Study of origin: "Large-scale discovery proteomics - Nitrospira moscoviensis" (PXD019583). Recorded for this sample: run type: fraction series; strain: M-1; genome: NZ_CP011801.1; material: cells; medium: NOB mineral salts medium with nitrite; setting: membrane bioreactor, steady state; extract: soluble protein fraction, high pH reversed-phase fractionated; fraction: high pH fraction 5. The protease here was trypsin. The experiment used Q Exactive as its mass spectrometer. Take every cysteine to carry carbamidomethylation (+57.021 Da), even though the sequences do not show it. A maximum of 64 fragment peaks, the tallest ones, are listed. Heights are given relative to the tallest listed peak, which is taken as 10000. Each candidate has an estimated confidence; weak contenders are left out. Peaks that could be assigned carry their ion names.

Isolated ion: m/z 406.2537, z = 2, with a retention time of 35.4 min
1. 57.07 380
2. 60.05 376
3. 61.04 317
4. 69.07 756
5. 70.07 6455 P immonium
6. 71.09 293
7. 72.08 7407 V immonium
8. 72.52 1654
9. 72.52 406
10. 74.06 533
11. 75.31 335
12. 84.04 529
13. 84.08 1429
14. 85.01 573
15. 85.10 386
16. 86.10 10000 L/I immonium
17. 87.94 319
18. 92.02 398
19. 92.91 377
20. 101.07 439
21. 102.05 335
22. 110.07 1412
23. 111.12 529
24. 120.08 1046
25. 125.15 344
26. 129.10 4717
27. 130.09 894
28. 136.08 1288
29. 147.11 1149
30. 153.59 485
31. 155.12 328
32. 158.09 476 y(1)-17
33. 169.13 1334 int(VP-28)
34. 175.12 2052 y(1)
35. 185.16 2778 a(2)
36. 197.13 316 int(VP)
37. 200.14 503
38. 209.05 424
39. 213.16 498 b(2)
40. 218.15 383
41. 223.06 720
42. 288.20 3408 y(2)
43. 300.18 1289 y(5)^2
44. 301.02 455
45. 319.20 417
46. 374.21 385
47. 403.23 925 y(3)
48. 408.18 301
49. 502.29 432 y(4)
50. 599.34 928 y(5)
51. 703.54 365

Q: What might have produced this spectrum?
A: IVPVDLR (high)

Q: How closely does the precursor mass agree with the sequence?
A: The expected m/z is 406.2554, making the error -4.3 ppm.

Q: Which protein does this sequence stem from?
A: histidine kinase (NITMOv2_2232, A0A0K2GCH3), residues 348 to 354.

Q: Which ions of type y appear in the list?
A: y1, y2, y3, y4 and y5.

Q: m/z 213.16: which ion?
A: Identity of m/z 213.16: b(2) - the first 2 residues (IV), charge 1+.